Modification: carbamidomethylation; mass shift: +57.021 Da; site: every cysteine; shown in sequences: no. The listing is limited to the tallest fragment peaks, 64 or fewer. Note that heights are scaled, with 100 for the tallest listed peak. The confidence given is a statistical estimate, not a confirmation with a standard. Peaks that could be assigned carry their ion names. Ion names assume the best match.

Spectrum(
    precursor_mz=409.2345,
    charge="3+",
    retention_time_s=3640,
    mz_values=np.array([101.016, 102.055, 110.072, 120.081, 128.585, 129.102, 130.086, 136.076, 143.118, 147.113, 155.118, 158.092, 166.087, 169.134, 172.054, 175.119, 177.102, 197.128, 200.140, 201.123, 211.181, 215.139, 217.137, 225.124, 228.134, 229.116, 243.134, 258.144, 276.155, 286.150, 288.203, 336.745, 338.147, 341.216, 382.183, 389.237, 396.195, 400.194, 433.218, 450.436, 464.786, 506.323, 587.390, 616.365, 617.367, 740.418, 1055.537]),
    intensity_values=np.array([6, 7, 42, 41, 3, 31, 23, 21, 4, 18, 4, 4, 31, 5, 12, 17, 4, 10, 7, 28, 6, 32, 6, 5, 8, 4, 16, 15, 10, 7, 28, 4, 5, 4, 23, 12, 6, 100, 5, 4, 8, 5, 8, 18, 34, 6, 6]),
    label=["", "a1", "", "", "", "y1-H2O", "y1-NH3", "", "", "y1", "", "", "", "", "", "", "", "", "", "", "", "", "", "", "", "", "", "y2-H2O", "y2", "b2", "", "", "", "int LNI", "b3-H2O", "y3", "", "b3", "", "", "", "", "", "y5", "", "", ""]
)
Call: ERNPLNILEK
How sure: 0.99
Next best: none
Molecular formula: C53H92N16O17
Monoisotopic mass: 1224.6826 Da
Share of listed intensity explained: 38%
Bond coverage: 6 of 9
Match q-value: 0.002
Protein: Dynein heavy chain at 16F (Dhc16F, Q9VWZ3)
Location: 1277-1286
Protein's organism: Drosophila melanogaster
Neutral mass: 1224.682 Da
Order taken from the database: E1-R2, P4-L5, N6-I7

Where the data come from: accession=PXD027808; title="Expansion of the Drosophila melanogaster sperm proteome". Species of origin: Drosophila melanogaster. Experimental condition: strain: w1118; material: sperm from seminal vesicles; time: 7 days old; medium: cornmeal medium. The peptides result from digestion with trypsin. Spectra from Q Exactive.